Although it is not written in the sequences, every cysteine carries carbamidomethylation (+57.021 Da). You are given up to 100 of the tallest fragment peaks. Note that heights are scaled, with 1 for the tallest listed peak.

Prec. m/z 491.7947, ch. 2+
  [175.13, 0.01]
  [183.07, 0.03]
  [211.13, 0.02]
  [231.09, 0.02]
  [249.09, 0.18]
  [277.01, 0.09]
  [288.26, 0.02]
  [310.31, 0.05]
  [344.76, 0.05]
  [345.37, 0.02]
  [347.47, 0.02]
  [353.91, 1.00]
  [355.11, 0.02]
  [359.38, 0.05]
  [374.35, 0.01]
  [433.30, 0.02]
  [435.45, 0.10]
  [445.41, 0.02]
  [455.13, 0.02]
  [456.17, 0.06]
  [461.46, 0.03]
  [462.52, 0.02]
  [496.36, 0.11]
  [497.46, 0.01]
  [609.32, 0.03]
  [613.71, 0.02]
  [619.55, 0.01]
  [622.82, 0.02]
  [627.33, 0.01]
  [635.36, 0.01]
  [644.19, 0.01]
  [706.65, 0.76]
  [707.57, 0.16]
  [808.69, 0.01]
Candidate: IYPIHALR
Confidence: firm, 99%
Lower-ranked matches: none
Modified residues: none
Calculated mass: 981.5760 Da
Error: -1.2 ppm
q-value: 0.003
From protein: Uncharacterized HTH-type transcriptional regulator YkoM (ykoM, O34949)
Location: 114-121
Taxon: Bacillus subtilis
Measured neutral mass: 981.575 Da
Assigned peaks:
359.38  y3
496.36  y4
609.32  y5
706.65  y6
353.91  y6(2+)
435.45  y7(2+)
277.01  b2
249.09  a2 or y4(2+)
497.46  y4 isotope
707.57  y6 isotope

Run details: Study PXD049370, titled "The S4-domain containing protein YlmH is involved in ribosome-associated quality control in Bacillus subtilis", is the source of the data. Sample species: Bacillus subtilis subsp. subtilis str. 168. Enzymatic digestion was performed using trypsin. Source instrument: Q Exactive Plus. Fragment tolerance: 0.5 m/z.